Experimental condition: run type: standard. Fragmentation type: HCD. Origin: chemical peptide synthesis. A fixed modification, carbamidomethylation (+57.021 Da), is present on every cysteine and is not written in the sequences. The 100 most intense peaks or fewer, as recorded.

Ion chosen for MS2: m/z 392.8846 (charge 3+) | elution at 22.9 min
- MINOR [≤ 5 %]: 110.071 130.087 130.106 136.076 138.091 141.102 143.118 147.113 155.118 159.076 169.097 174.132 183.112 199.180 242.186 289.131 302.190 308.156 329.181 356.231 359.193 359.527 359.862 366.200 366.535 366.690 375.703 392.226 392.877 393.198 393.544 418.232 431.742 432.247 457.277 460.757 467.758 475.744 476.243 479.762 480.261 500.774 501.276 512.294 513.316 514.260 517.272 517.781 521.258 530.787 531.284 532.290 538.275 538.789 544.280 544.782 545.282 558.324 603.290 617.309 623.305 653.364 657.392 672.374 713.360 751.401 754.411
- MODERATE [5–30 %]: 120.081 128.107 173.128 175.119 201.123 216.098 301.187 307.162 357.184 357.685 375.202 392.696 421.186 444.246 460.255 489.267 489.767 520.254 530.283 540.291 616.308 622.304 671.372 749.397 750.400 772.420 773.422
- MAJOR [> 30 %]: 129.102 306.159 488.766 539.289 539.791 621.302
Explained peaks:
int(TG) 159.076
a2 173.128
a2+i 174.132
y1 175.119
b2-H2O 183.112
b2 201.123
int(TGG) 216.098
int(IK) 242.186
y2-NH3 289.131
y2 306.159
y2+i 307.162
int(TGGI) 329.181
int(GGIK) 356.231
y10³⁺ 359.862
y6-H2O²⁺ 366.200
y6-NH3²⁺ 366.690
y6²⁺ 375.202
y6²⁺+i 375.703
y3 421.186
y7²⁺ 431.742
y7²⁺+i 432.247
int(KTVD) 444.246
y8²⁺ 460.255
y8²⁺+i 460.757
y9-H2O²⁺ 479.762
y9-H2O²⁺+i 480.261
y9²⁺ 488.766
y9²⁺+i 489.267
y9²⁺+2i 489.767
y4 520.254
y4+i 521.258
y10-H2O²⁺ 530.283
y10-H2O²⁺+i 530.787
y10-H2O²⁺+2i 531.284
y10²⁺ 539.289
y10²⁺+i 539.791
y10²⁺+2i 540.291
y5-H2O 603.290
y5 621.302
y5+i 622.304
y5+2i 623.305
b7 657.392
y6 749.397
y6+i 750.400
y6+2i 751.401
What it could be:
  VTGGIKTVDMR (99%)
Modified residues: none
Precursor mass error: -1.1 ppm
Bond coverage: 10 of 10
Residues whose order the peaks leave open: none